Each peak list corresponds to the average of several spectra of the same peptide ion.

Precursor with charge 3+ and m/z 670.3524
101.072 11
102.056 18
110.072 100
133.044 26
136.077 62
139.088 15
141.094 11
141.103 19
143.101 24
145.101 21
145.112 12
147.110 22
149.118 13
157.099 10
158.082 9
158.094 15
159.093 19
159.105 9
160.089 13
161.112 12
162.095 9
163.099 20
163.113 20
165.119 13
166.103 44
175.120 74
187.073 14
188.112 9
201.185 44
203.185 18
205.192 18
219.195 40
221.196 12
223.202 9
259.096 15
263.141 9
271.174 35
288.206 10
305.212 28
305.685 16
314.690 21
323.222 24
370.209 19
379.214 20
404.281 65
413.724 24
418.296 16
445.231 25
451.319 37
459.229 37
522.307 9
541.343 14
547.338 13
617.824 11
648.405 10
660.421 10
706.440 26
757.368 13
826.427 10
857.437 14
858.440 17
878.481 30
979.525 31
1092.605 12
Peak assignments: {"175.120": "y1", "288.206": "y2", "522.307": "y4", "706.440": "y6", "878.481": "y8", "979.525": "y9", "1092.605": "y10", "404.281": "b1", "541.343": "b2", "271.174": "b2(2+)", "314.690": "b3(2+)", "379.214": "b4(2+)", "459.229": "b5(2+)", "158.094": "y1-NH3", "617.824": "y11-H2O(2+)", "305.685": "b3-H2O(2+)", "370.209": "b4-H2O(2+)", "102.056": "immonium E", "110.072": "immonium H", "133.044": "immonium C(cam)", "305.212": "whole tag"}
Match: [iTRAQ8plex]-VHSEC[Carbamidomethyl]LTGDALFSLR (confidence 99%)
Modifications: an iTRAQ 8-plex tag on the N-terminus and carbamidomethylation on C5 | Monoisotopic mass: 2008.0355 Da | Intensity explained: 44% | Backbone bonds with an ion: 11 of 14 | Species: Escherichia coli

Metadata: Sample source (organism): Escherichia coli. The experiment used HCD for fragmentation.